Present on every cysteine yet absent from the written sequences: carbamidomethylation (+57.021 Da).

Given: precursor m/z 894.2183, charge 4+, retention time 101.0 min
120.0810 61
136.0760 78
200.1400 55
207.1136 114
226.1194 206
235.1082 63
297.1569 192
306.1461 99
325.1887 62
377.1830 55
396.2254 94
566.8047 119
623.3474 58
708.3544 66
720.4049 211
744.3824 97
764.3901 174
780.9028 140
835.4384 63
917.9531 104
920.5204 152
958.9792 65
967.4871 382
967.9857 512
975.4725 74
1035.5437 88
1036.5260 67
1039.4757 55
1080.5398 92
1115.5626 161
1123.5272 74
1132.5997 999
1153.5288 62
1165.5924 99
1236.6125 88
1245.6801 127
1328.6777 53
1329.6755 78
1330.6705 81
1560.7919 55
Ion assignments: 720.4049 y6, 920.5204 y8, 1035.5437 y9, 1132.5997 y10, 566.8047 y10^2, 1245.6801 y11, 623.3474 y11^2, 1039.4757 b9, 1153.5288 b10, 917.9531 b16^2, 967.4871 b17^2, 1115.5626 b20^2, 958.9792 b17-NH3^2, 226.1194 internal PQ, 297.1569 internal PQA, 325.1887 internal VPQ, 396.2254 internal VPQA, 120.0810 Imm-F, 967.9857 b17^2 isotope
Potential peptides: {"IVCANCHLANKPVDIEVPQAVLPDTVFEAVVR": "90%"}
PTMs: only the fixed ones; Chemical formula: C158H257N43O47S2; Theoretical neutral mass: 3572.8483 Da; Measured neutral mass: 3572.844 Da; Order taken from the database: I1-A9, K11-E16, P18-A20, T25-V26, F27-R32

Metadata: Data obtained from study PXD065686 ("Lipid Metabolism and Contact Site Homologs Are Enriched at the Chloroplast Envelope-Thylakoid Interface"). Organism of origin: Lathyrus oleraceus. Recorded for this sample: material: chloroplast membrane fraction; extract: sucrose gradient membrane fraction, in-gel tryptic digest. Digestion of the proteins employed trypsin. Analysis was carried out on Orbitrap Eclipse.